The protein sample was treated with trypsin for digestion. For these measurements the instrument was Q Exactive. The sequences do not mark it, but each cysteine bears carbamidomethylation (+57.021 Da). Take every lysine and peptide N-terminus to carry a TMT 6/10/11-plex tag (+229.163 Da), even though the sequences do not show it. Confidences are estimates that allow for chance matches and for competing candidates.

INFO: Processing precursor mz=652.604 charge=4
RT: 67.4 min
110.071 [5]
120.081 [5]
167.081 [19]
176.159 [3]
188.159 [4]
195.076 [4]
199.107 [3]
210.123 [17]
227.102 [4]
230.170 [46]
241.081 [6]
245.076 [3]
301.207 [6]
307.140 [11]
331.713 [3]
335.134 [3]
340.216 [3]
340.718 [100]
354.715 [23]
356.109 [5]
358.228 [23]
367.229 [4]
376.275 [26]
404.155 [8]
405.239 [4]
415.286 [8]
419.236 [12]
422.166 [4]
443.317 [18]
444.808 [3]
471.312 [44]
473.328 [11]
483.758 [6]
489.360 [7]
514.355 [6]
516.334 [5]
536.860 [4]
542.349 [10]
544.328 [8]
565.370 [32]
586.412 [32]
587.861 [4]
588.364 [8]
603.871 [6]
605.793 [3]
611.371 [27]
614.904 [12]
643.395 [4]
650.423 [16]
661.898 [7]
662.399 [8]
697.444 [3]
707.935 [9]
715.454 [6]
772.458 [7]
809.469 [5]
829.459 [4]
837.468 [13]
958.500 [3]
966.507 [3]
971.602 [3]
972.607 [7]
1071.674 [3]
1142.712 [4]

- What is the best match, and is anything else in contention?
  AGLAS(+79.97)PEEEDAVGKEPLK - confident

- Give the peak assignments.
  199.11 [int PE-CO], 227.10 [int PE], 230.17 [whole tag], 245.08 [int ED], 301.21 [b1], 340.22 [b2-H2O], 358.23 [b2], 376.28 [y1], 415.29 [int GK], 443.32 [a3], 471.31 [b3], 489.36 [y2], 514.36 [a4], 536.86 [y5²⁺], 542.35 [b4], 544.33 [int GKE], 565.37 [y6²⁺], 586.41 [y3], 611.37 [b5-H3PO4], 614.90 [y7²⁺], 643.40 [int VGKE], 650.42 [y8²⁺], 697.44 [y4-H2O], 707.94 [y9²⁺], 715.45 [y4], 772.46 [y10²⁺], 837.47 [b7-H3PO4], 966.51 [b8-H3PO4]